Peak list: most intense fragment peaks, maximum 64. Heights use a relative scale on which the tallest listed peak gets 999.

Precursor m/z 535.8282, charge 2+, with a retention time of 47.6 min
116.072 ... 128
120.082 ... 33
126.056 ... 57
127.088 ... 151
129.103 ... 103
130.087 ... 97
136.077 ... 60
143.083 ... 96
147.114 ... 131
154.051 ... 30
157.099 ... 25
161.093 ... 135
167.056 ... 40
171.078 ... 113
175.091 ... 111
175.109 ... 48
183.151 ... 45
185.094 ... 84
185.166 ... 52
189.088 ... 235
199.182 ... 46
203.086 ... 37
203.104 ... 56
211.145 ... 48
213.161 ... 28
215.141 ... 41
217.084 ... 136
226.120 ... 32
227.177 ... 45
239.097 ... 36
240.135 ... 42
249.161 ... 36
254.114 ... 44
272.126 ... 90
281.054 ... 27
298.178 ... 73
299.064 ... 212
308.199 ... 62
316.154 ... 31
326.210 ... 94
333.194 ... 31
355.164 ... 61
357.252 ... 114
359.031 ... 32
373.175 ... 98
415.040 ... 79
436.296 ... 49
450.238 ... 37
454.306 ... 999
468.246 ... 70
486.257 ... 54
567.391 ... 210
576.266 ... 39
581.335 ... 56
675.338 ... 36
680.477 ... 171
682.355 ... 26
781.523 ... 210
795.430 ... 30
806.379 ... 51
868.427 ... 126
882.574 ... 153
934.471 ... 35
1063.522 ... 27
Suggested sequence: STTTLLPPIK (prob. 99%)
PTMs: none | Chemical formula: C49H87N11O15 | Monoisotopic mass: 1069.6383 Da | Error: +3.3 ppm | Observed mass: 1069.642 Da
Annotation: y1 at 147.114; y3 at 357.252; y4 at 454.306; y5 at 567.391; y6 at 680.477; y7 at 781.523; y8 at 882.574; b2 at 189.088; y1-H2O at 129.103; y1-NH3 at 130.087; y4-H2O at 436.296; b2-H2O at 171.078; b3-H2O at 272.126; b4-H2O at 373.175; b5-H2O at 486.257; a2 at 161.093; internal TT-CO at 175.109; internal LP-CO at 183.151; internal TT-H2O at 185.094; internal LL-CO at 199.182; internal TT at 203.104; internal LP at 211.145; internal TL at 215.141; internal LL at 227.177; internal LPP at 308.199

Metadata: Biological source: Homo sapiens. Note that fragmentation was by HCD.